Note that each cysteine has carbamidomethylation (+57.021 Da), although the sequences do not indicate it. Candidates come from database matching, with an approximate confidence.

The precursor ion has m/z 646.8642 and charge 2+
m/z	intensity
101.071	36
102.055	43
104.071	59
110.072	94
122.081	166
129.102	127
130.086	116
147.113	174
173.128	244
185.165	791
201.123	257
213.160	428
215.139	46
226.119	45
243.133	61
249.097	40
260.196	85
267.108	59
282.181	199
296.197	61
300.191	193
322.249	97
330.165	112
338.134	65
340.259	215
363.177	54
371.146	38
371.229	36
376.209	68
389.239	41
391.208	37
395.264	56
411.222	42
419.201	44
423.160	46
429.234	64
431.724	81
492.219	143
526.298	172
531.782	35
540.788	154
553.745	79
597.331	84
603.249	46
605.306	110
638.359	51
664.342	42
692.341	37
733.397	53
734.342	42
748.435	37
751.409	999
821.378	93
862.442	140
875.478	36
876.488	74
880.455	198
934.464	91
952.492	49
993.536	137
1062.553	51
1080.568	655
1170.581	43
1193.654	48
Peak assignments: 147.113 -> y(1) +K, 260.196 -> y(2) +L, 389.239 -> y(3) +E, 526.298 -> y(4) +H, 751.409 -> y(6) +PQ, 376.209 -> y(6)^2, 880.455 -> y(7) +E, 993.536 -> y(8) +L, 1080.568 -> y(9) +S, 540.788 -> y(9)^2, 1193.654 -> y(10) +L, 597.331 -> y(10)^2, 213.160 -> b(2) +VL, 300.191 -> b(3) +S, 129.102 -> y(1)-H2O, 130.086 -> y(1)-NH3, 371.229 -> y(3)-H2O, 733.397 -> y(6)-H2O, 862.442 -> y(7)-H2O, 431.724 -> y(7)-H2O^2, 1062.553 -> y(9)-H2O, 531.782 -> y(9)-H2O^2, 282.181 -> b(3)-H2O, 395.264 -> b(4)-H2O, 185.165 -> a(2), 173.128 -> internal LS-CO, 201.123 -> internal LS, 215.139 -> internal LE-CO, 226.119 -> internal PQ, 243.133 -> internal LE, 249.097 -> internal HE-H2O, 267.108 -> internal HE, 330.165 -> internal SLE, 363.177 -> internal PQH, 492.219 -> internal EPQH, 605.306 -> internal PQHEL, 101.071 -> imm. Q, 102.055 -> imm. E, 110.072 -> imm. H
Call: VLSLEPQHELK (99%)
Modified residues: none | Molecular formula: C58H97N15O18 | Theoretical neutral mass: 1291.7136 Da | Precursor error: +0.2 ppm | Explained intensity: 80% | Cleavages seen: 9 of 10 | From protein: Vesicle-associated membrane protein-associated protein B/C (VAPB, O95292) | Protein positions: 7-17 | Observed mass: 1291.714 Da | Order not shown by the fragments: P6-Q7

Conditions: The sample analysed here came from Homo sapiens. Acquired with HCD fragmentation.